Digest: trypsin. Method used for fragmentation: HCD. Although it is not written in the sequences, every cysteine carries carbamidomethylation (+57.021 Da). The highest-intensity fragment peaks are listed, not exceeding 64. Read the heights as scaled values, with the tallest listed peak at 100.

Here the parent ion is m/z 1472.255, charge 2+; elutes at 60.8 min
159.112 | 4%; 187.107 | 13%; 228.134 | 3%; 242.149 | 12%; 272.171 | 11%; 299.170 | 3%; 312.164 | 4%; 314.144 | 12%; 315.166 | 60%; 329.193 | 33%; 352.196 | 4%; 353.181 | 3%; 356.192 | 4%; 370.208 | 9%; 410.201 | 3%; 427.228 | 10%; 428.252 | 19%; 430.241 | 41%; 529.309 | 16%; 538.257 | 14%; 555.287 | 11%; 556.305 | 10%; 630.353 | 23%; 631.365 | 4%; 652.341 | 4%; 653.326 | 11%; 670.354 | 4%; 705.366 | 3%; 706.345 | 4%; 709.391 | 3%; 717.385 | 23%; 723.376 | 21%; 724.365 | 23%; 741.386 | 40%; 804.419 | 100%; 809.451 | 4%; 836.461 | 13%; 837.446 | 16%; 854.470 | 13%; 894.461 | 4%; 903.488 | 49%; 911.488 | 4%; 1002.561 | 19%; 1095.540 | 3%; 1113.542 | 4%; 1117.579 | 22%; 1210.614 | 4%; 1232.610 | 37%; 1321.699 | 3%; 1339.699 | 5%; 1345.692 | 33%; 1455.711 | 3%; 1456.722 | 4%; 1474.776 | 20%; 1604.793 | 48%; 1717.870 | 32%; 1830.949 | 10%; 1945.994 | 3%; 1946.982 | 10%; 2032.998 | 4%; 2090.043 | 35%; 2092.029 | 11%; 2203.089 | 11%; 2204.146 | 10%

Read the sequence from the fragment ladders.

The precursor at m/z 1472.255 with charge 2+ has a neutral mass of 2942.495 Da.

y ladder, starting at 19.018 for water plus a proton, read from the C-terminus:
y2 272.171: +253.153 = a gap consistent with P + R
y3 329.193: +57.022 = G
y4 430.241: +101.048 = T
y5 529.309: +99.068 = V
y6 630.353: +101.044 = T
y7 717.385: +87.032 = S
y8 804.419: +87.034 = S
y9 903.488: +99.069 = V
y10 1002.561: +99.073 = V
y11 1117.579: +115.018 = D
y12 1232.610: +115.031 = D
y13 1345.692: +113.082 = L/I
y15 1604.793: +259.101 = a gap consistent with C(+57.02) + V, or M + Q
y16 1717.870: +113.077 = L/I
y17 1830.949: +113.079 = L/I
y18 1945.994: +115.045 = D
y20 2090.043: +144.049 = a gap consistent with G + S
Whole peptide (MH+) minus the last y ion: 853.46 = an unassigned stretch

Beginning at a proton (1.007), read the b ions from the N-terminus:
b2 187.107: +186.100 = a gap consistent with S + V
b3 315.166: +128.059 = Q
b4 428.252: +113.086 = L/I
b5 556.305: +128.053 = Q
b6 670.354: +114.049 = N
b7 741.386: +71.032 = A
b8 854.470: +113.084 = L/I
b9 911.488: +57.018 = G
b11 1113.542: +202.054 = a gap consistent with D + S
b13 1339.699: +226.157 = possibly L/I + L/I

From b 911.488, y 1945.994 and the neutral mass: 87.03 = S

Result: {186.100}QLQNALGSDLL{259.101}LDDVVSSTVTG{253.153}, incomplete where a mass is shown. Read L as L or I.

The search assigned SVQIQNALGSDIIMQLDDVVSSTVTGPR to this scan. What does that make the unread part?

The gap of 186.100 is SV, calculated 186.100.
The gap of 259.101 is MQ, calculated 259.099.
The gap of 253.153 is PR, calculated 253.154.
The peptide's calculated mass is 2942.502 Da.

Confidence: confident
Peak labels: a2+ 159.112, b2+ 187.107, internal VQ 228.134, internal QI 242.149, y2+ 272.171, internal NAL 299.170, y3-NH3+ 312.164, internal QNA 314.144, b3+ 315.166, y3+ 329.193, internal IQN 356.192, internal QIQ 370.208, internal IQNA 427.228, b4+ 428.252, y4+ 430.241, y5+ 529.309, b5+ 556.305, y6+ 630.353, b6-H2O+ 652.341, b6-NH3+ 653.326, b6+ 670.354, y7+ 717.385, b7-H2O+ 723.376, b7-NH3+ 724.365, b7+ 741.386, y8+ 804.419, b8-H2O+ 836.461, b8-NH3+ 837.446, b8+ 854.470, b9-NH3+ 894.461, y9+ 903.488, b9+ 911.488, y10+ 1002.561, b11-H2O+ 1095.540, b11+ 1113.542, y11+ 1117.579, y12+ 1232.610, b13-H2O+ 1321.699, b13+ 1339.699, y13+ 1345.692, y14-NH3+ 1456.722, y15+ 1604.793, y16+ 1717.870, y17+ 1830.949, y18+ 1945.994, y19+ 2032.998, y20+ 2090.043, y21+ 2203.089